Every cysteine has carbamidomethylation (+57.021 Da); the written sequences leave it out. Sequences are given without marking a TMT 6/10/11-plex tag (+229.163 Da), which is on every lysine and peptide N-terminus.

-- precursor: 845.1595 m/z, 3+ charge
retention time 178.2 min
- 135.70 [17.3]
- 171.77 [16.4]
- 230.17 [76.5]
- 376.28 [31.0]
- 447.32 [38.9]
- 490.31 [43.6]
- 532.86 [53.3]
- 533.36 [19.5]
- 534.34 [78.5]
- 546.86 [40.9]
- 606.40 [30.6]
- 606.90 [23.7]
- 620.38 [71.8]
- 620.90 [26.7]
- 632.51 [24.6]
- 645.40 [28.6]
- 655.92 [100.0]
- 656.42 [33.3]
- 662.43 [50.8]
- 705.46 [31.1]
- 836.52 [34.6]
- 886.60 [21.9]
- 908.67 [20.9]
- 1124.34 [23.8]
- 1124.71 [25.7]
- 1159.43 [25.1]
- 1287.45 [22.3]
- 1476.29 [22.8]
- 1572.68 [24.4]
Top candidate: TFKGSIFAVFDSIQSAK (99%)
Modified residues: only the fixed ones
Chemical formula: C110[13C]12H192N23[15N]3O31
Monoisotopic mass: 2532.4560 Da
Explained intensity: 54%
Bond coverage: 10 of 16
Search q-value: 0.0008
Source protein: Lupus La protein homolog (Ssb, P32067)
Taxon: Mus musculus
Residues whose order the peaks leave open: T1-S5, F10-D11, S12-I13
What each peak is: 376.28 -> y(1), 447.32 -> y(2), 490.31 -> b(5)++, 534.34 -> y(3), 546.86 -> b(6)++, 620.38 -> b(7)++, 645.40 -> y(4)-NH3, 655.92 -> b(8)++, 662.43 -> y(4), 705.46 -> b(9)++, 836.52 -> b(11)++, 1124.71 -> y(8)

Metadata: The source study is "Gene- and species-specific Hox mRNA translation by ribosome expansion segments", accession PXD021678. This one is from Mus musculus. The peptides result from digestion with trypsin. Spectra were recorded on LTQ Orbitrap Elite using HCD fragmentation. Fragment tolerance: 0.5 m/z.